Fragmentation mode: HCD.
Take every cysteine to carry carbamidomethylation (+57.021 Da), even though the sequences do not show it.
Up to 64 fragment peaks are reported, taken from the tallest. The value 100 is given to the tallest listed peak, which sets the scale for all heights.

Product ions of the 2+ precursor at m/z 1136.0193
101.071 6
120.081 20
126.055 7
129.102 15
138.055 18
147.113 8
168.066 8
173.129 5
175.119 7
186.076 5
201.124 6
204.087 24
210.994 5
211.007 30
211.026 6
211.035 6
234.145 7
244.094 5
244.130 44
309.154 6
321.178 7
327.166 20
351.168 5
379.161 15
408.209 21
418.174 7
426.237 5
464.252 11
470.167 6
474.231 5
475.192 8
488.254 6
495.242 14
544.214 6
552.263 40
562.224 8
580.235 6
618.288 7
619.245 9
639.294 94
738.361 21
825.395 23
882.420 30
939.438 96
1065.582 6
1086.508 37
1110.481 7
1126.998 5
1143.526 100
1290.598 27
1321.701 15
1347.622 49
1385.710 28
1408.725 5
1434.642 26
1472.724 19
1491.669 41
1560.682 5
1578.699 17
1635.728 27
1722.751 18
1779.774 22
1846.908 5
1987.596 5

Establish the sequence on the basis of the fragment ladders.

A precursor at m/z 1136.0193 with charge 2+ means a neutral mass of 2270.024 Da.

y series, C-terminal end first, starting from the mass of water plus a proton (19.018):
y1 147.113: +128.095 = K
y2 234.145: +87.032 = S
y3 321.178: +87.033 = S
y4 408.209: +87.031 = S
y5 495.242: +87.033 = S
y6 552.263: +57.021 = G
y7 639.294: +87.031 = S
y8 738.361: +99.067 = V
y9 825.395: +87.034 = S
y10 882.420: +57.025 = G
y11 939.438: +57.018 = G
y12 1086.508: +147.070 = F
y13 1143.526: +57.018 = G
y14 1290.598: +147.072 = F
y15 1347.622: +57.024 = G
y16 1434.642: +87.020 = S
y17 1491.669: +57.027 = G
y18 1578.699: +87.030 = S
y19 1635.728: +57.029 = G
y20 1722.751: +87.023 = S
y21 1779.774: +57.023 = G
From the last y ion to the intact peptide (MH+): 491.26 = residues left unassigned

From these steps alone: <gap 491.26>GSGSGSGFGFGGSVSGSSSSK.

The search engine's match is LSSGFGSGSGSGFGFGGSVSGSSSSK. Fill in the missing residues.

- LSSGF: calculated 491.238, observed 491.26
Its calculated mass is 2270.009 Da, and the precursor gives 2270.024.

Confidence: 99%
Identified fragments: [(120.081, "immonium F"), (129.102, "y1-H2O"), (147.113, "y1"), (173.129, "a2"), (201.124, "b2"), (234.145, "y2"), (244.130, "GSV internal"), (321.178, "y3"), (327.166, "b4-H2O"), (379.161, "SSGF internal"), (408.209, "y4"), (474.231, "b5-H2O"), (495.242, "y5"), (552.263, "y6"), (618.288, "b7-H2O"), (639.294, "y7"), (738.361, "y8"), (825.395, "y9"), (882.420, "y10"), (939.438, "y11"), (1086.508, "y12"), (1110.481, "b13-H2O"), (1126.998, "precursor-H2O++"), (1143.526, "y13"), (1290.598, "y14"), (1347.622, "y15"), (1434.642, "y16"), (1491.669, "y17"), (1560.682, "y18-H2O"), (1578.699, "y18"), (1635.728, "y19"), (1722.751, "y20"), (1779.774, "y21")]